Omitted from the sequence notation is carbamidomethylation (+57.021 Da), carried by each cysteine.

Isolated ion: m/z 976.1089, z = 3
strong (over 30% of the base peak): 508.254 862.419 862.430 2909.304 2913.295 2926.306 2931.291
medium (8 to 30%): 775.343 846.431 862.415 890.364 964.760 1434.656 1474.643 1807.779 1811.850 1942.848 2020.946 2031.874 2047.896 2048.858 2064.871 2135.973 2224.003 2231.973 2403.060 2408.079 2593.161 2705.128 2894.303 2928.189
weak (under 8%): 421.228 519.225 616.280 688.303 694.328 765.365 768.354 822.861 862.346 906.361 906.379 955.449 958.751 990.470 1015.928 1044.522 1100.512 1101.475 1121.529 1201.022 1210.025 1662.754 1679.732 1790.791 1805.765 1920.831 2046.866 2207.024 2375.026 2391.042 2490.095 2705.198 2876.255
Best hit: SM[Oxidation]VNANASDPLSSTTWEEQPAWSVM[Oxidation]R, 99%
Mods: oxidation on M2 and oxidation on M25 | Backbone bonds with an ion: 13 of 25 | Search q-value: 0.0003 | Source protein: Tail fiber protein (A0AB39AI84) | Protein positions: 108-133 | Observed mass: 2925.305 Da | Residues the ladder does not order: S1-V3, N4-A5, N6-S8, P10-T14, W16-E17, V24-R26
Ions assigned: 421.228 -> y3 +VM[Oxidation]R, 508.254 -> y4 +S, 694.328 -> y5 +W, 765.365 -> y6 +A, 862.419 -> y7 +P, 990.470 -> y8 +Q, 1434.656 -> y11 +WEE, 768.354 -> y12^2 +T, 2020.946 -> y17, 2135.973 -> y18 +D, 2408.079 -> y21 +NAS, 2593.161 -> y23 +NA, 519.225 -> b5, 906.361 -> b9, 1807.779 -> b17, 2064.871 -> b19 +EQ, 616.280 -> y10-NH3^2, 2391.042 -> y21-NH3, 1474.643 -> b15-H2O, 2046.866 -> b19-H2O, 2926.306 -> prec

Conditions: Digestion: trypsin. Instrument | timsTOF HT.